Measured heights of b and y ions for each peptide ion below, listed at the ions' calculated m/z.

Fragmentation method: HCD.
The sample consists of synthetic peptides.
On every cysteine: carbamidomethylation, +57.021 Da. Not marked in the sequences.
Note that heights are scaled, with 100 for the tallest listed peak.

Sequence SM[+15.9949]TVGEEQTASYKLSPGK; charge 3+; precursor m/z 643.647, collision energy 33
(147.1128 17) y1
(204.1343 17) y2
(235.0747 81) b2
(301.1870 100) y3
(336.1224 35) b3
(388.2191 43) y4
(396.7343 2) y7++
(435.1908 6) b4
(440.2504 2) y8++
(475.7689 2) y9++
(501.3031 17) y5
(526.2928 9) y10++
(590.3220 8) y11++
(621.2549 2) b6
(629.3981 19) y6
(654.8433 18) y12++
(719.3646 11) y13++
(747.8754 79) y14++
(792.4614 23) y7
(797.4096 22) y15++
(847.9334 27) y16++
(879.4935 55) y8
(950.5306 45) y9
(1051.5782 41) y10
(1179.6368 14) y11
(1308.6794 11) y12
(1494.7434 9) y14

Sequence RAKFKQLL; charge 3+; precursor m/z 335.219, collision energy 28
(132.1019 84) y1
(178.6239 1) b3++
(228.1455 28) b2
(252.1581 8) b4++
(316.2056 39) b5++
(356.2405 33) b3
(373.2445 6) y3
(380.2348 89) b6++
(436.7769 100) b7++
(501.3395 10) y4
(503.3089 16) b4
(631.4039 29) b5
(759.4624 11) b6

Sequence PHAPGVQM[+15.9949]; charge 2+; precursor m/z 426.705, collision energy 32
(166.0532 70) y1
(235.1190 100) b2
(294.1118 8) y2
(306.1561 32) b3
(460.2303 29) b5
(547.2545 5) y5
(559.2987 34) b6
(618.2916 2) y6
(687.3573 8) b7

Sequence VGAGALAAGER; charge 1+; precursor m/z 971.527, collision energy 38
(157.0972 9) b2
(175.1190 100) y1
(228.1343 10) b3
(285.1557 24) b4
(304.1616 7) y2
(356.1928 46) b5
(361.1830 17) y3
(432.2201 22) y4
(469.2769 19) b6
(503.2572 17) y5
(540.3140 11) b7
(611.3511 5) b8
(616.3413 8) y6
(668.3726 1) b9
(687.3784 5) y7
(744.3999 6) y8
(797.4152 2) b10
(815.4370 5) y9
(872.4584 3) y10

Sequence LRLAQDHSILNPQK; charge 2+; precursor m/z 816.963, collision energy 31
(147.1128 6) y1
(270.1924 3) b2
(275.1714 5) y2
(372.2242 100) y3
(417.7327 4) b7++
(454.3136 3) b4
(461.2487 23) b8++
(486.2671 23) y4
(517.7907 15) b9++
(574.3328 14) b10++
(582.3722 3) b5
(599.3511 7) y5
(631.3542 37) b11++
(679.8806 6) b12++
(697.3992 47) b6
(712.4352 3) y6
(743.9099 11) b13++
(799.4672 9) y7
(834.4581 9) b7
(921.4901 9) b8
(936.5261 17) y8
(1034.5741 18) b9
(1147.6582 31) b10
(1261.7012 72) b11

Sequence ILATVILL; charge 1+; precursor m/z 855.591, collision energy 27
(227.1754 6) b2
(245.1860 2) y2
(298.2125 3) b3
(399.2602 4) b4
(498.3286 42) b5
(611.4127 100) b6
(724.4968 49) b7

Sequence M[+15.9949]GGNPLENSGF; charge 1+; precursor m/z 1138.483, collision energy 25
(376.1285 16) b4
(424.1827 1) y4
(473.1813 4) b5
(553.2253 4) y5
(586.2654 31) b6
(715.3079 48) b7
(763.3621 100) y7
(829.3509 19) b8
(877.4050 5) y8
(916.3829 23) b9
(934.4265 3) y9
(973.4044 8) b10
(991.4479 1) y10

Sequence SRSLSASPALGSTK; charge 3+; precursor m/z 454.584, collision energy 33
(147.1128 17) y1
(244.1404 5) b2
(248.1605 16) y2
(253.1527 2) y5++
(266.1479 3) b5++
(301.6665 3) b6++
(331.1725 11) b3
(335.1925 14) y3
(337.1976 100) y7++
(345.1825 6) b7++
(380.7136 5) y8++
(392.2140 56) y4
(393.7089 4) b8++
(429.2274 1) b9++
(444.2565 14) b4
(505.2980 71) y5
(514.2802 6) b11++
(531.2885 33) b5
(576.3351 72) y6
(602.3256 85) b6
(673.3879 96) y7
(689.3577 63) b7
(760.4199 8) y8
(831.4570 2) y9
(857.4476 10) b9

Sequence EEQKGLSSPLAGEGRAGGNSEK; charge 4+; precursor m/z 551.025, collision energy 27
(147.1128 2) y1
(259.0925 1) b2
(378.1829 3) y12+++
(430.2114 2) b8++
(438.2201 7) y9++
(448.2285 81) y14+++
(477.2303 7) y4
(478.7378 3) b9++
(502.7414 3) y10++
(531.2521 53) y11++
(535.2798 2) b10++
(566.7707 100) y12++
(605.6500 2) y19+++
(623.3127 35) y13++
(648.3362 2) y20+++
(671.8391 59) y14++
(685.3515 3) b6
(715.3552 6) y15++
(758.8712 4) y16++
(772.3835 2) b7
(859.4156 6) b8

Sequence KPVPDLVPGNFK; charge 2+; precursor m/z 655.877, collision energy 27
(147.1128 7) y1
(226.1550 12) b2
(294.1812 9) y2
(325.2234 53) b3
(408.2242 2) y3
(422.2762 1) b4
(465.2456 2) y4
(493.7689 20) y9++
(509.2900 1) b10++
(537.3031 6) b5
(543.3031 6) y10++
(562.2984 62) y5
(582.8242 3) b11++
(591.8295 9) y11++
(650.3872 4) b6
(661.3668 6) y6
(749.4556 39) b7
(774.4509 10) y7
(889.4778 4) y8
(903.5298 3) b9
(986.5306 100) y9
(1017.5728 13) b10
(1085.5990 15) y10
(1164.6411 9) b11
(1182.6517 22) y11